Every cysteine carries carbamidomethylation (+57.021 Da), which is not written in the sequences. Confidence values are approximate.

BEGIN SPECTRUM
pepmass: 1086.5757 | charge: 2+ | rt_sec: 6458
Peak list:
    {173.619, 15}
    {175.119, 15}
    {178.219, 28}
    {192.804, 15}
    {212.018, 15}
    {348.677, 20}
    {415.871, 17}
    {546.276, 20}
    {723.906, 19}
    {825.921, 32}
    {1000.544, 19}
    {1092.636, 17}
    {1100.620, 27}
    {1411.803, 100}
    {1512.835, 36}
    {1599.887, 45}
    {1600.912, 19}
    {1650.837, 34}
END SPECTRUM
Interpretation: TAPATMSTPTILVATAVHAYR (probable, 90%)
Modifications: none; Elemental formula: C96H158N26O29S; Precursor mass error: -1.9 ppm; Protein: FK506-binding protein 15 (FKBP15, Q5T1M5); Location: 64-84; Species: Homo sapiens
Peak identities:
| m/z | ion |
|---|---|
| 175.119 | y1 |
| 546.276 | y4 |
| 1000.544 | y19²⁺ |
| 1100.620 | y10 |
| 1411.803 | y13 |
| 1512.835 | y14 |
| 1599.887 | y15 |

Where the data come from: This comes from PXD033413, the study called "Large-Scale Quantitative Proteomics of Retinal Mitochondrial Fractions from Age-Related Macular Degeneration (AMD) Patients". Biological source: Homo sapiens. Protease used: trypsin. Instrument: Orbitrap Fusion Lumos.